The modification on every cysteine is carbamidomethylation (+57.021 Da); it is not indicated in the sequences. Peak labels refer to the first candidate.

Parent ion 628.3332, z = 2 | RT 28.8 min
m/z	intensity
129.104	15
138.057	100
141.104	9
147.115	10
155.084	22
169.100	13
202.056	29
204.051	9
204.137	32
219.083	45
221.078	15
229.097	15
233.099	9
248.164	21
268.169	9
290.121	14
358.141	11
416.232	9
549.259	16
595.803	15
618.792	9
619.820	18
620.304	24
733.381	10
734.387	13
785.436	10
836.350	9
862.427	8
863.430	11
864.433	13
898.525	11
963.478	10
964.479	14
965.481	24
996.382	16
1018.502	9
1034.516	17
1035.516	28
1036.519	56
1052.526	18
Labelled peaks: 147.12 y1 | 204.14 y2 | 785.44 y7 | 898.53 y8 | 229.10 b2 | 358.14 b3 | 1052.53 b9 | 129.10 y1-H2O | 1034.52 b9-H2O | 619.82 precursor-NH3^2
Proposed peptides:
  NNELNRPVDGK (0.99)
PTMs: none; Chemical formula: C51H86N18O19; Calculated monoisotopic mass: 1254.6317 Da; Error: +16.1 ppm; Explained intensity: 21%; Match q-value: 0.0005; Precursor neutral mass: 1254.652 Da

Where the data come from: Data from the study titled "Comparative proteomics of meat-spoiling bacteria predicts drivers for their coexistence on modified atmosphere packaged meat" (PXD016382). Experimental condition: material: bacterial cells; medium: meat simulation medium; time: exponential growth phase. Digestion enzyme: trypsin. Acquisition: HCD on Q Exactive HF-X.